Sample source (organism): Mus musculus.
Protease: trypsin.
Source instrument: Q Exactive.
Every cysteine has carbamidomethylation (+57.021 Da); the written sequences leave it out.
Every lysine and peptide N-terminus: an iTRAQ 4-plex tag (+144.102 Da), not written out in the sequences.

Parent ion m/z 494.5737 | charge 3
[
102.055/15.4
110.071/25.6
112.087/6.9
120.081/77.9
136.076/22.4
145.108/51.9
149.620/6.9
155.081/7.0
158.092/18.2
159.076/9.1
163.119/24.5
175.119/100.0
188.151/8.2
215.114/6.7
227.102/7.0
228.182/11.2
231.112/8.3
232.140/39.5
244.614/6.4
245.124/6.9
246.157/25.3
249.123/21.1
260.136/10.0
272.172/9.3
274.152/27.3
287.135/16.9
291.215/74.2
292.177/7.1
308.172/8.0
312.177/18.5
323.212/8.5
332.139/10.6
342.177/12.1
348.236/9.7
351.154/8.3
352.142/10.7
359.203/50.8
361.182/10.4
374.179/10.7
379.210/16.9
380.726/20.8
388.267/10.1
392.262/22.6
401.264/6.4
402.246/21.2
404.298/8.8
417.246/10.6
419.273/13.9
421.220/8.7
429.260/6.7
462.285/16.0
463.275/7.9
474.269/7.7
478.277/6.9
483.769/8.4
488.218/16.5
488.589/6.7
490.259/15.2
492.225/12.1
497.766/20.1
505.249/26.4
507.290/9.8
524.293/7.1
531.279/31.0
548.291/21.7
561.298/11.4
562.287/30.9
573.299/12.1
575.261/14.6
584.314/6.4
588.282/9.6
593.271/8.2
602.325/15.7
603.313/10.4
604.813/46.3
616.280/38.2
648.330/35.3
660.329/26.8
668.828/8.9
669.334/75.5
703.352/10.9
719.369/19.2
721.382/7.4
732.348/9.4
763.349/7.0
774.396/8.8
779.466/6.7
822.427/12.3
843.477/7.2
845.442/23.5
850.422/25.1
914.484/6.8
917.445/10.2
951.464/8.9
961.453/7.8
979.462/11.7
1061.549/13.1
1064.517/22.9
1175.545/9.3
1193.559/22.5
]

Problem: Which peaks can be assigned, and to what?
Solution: 175.12 [y1 +R], 490.26 [y4 +SLD], 561.30 [y5 +A], 648.33 [y6 +S], 719.37 [y7 +A], 260.14 [b1 +D], 374.18 [b2 +N], 488.22 [b3 +N], 616.28 [b4 +Q], 763.35 [b5 +F], 158.09 [y1-NH3], 1175.55 [b10-NH3], 232.14 [a1], 588.28 [a4], 112.09 [imm R-NH3], 120.08 [imm F], 145.11 [tag ion]

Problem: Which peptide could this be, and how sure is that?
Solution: DNNQFASASLDR
Confidence in the match: secure, 99%

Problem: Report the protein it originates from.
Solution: Coatomer subunit beta' (Copb2, O55029), residues 154 to 165.